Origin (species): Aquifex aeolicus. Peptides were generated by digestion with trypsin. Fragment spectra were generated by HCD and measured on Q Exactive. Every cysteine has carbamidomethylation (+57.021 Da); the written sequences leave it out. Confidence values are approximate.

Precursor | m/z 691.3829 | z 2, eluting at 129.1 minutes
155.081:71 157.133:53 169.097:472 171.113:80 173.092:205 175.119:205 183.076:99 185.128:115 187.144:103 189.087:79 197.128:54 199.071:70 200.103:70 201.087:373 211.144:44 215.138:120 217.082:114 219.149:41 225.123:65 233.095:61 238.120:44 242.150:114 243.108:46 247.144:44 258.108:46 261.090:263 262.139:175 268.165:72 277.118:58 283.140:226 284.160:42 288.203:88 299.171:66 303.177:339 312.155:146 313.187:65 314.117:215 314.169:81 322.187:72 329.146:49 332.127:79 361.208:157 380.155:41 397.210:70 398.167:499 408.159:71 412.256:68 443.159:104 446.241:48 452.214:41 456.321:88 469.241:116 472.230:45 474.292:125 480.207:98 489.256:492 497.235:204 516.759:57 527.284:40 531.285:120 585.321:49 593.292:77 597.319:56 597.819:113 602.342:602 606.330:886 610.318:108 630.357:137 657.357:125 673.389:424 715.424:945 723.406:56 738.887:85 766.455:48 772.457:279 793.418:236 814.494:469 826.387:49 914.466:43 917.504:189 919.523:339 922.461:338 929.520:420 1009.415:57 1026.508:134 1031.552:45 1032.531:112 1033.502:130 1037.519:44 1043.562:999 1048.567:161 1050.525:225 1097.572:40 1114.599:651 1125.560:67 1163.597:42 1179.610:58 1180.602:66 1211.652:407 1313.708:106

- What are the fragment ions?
  - internal PA, 169.097
- b2, 171.113
- y1, 175.119
- internal LP, 211.144
- b3, 268.165
- internal PAN, 283.140
- y3, 303.177
- internal NDV, 329.146
- internal PAND, 398.167
- y4-NH3, 472.230
- y4, 489.256
- internal PANDV, 497.235
- y11-H2O++, 597.319
- y11-NH3++, 597.819
- y5, 602.342
- y11++, 606.330
- internal PANDVL, 610.318
- y6, 715.424
- y7, 814.494
- y8, 929.520
- y9, 1043.562
- y10-NH3, 1097.572
- y10, 1114.599
- y11, 1211.652

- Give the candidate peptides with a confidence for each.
  GLPANDVLLWGAR
Estimated confidence: confident
Looks chimeric with: EAMEFVAQIVDK/2 at m/z 690.35, with b2 201.087, y2 262.139, b3 332.127, y3 361.208, y4 474.292, y6 673.389, y7 772.457, y8 919.523, y9 1048.567, y10 1179.610